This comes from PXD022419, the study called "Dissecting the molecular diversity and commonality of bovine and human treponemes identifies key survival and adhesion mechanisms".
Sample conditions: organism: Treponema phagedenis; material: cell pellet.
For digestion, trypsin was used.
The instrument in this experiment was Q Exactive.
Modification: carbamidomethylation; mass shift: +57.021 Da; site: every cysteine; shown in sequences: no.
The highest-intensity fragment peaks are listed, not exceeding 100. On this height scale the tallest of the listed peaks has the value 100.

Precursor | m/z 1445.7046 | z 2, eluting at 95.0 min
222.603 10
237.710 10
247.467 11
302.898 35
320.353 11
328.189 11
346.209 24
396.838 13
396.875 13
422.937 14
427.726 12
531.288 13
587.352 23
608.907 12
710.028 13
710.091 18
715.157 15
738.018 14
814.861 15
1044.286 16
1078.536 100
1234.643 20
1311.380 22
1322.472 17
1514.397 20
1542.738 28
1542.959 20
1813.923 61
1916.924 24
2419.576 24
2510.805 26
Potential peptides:
- VIDENTYNQPIYYLDEWFGAIGAAK | low
Measured neutral mass: 2889.395 Da
Explained peaks: 1813.92 y16 | 346.21 y4 | 587.35 y7 | 328.19 b3